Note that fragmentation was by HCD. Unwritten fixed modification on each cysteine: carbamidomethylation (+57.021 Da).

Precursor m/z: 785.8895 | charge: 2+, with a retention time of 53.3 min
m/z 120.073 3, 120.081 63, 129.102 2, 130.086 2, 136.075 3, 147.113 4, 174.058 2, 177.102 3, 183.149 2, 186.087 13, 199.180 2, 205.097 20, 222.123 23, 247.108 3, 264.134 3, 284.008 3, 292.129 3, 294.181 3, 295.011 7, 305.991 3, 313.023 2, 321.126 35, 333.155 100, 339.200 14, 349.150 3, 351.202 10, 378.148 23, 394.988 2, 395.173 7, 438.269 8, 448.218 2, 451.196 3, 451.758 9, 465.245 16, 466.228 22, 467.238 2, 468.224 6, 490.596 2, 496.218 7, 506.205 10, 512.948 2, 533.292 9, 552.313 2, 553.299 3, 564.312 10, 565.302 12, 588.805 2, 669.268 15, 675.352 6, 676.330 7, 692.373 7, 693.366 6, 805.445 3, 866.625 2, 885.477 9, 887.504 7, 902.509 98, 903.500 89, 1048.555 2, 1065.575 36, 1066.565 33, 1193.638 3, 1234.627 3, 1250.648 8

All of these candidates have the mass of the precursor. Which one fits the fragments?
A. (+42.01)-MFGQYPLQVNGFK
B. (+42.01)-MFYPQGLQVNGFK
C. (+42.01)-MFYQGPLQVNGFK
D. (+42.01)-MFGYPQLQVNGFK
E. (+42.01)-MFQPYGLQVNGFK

Which one? A, (+42.01)-MFGQYPLQVNGFK. Matched b and y ions per candidate: 18 for A, 10 for B, 13 for C, 12 for D and 10 for E.

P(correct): 99%
Fragment assignments: 120.08 [immonium F]; 129.10 [y(1)-H2O+]; 130.09 [y(1)-NH3+]; 136.08 [immonium Y]; 147.11 [y(1)+]; 174.06 [b(1)+]; 177.10 [int(FG-CO)]; 186.09 [int(GQ)]; 205.10 [int(FG)]; 264.13 [int(QY-CO)]; 292.13 [int(QY)]; 294.18 [y(2)+]; 321.13 [b(2)+]; 333.16 [int(FGQ)]; 339.20 [int(PLQ)]; 349.15 [int(GQY)]; 351.20 [y(3)+]; 378.15 [b(3)+]; 438.27 [int(PLQV)]; 448.22 [y(4)-NH3+]; 451.76 [y(8)++]; 465.25 [y(4)+]; 496.22 [int(FGQY)]; 506.21 [b(4)+]; 533.29 [y(9)++]; 552.31 [int(PLQVN)]; 564.31 [y(5)+]; 588.81 [y(10)-NH3++]; 669.27 [b(5)+]; 675.35 [y(6)-NH3+]; 692.37 [y(6)+]; 805.45 [y(7)+]; 885.48 [y(8)-NH3+]; 902.51 [y(8)+]; 1048.56 [y(9)-NH3+]; 1065.58 [y(9)+]; 1193.64 [y(10)+]; 1250.65 [y(11)+]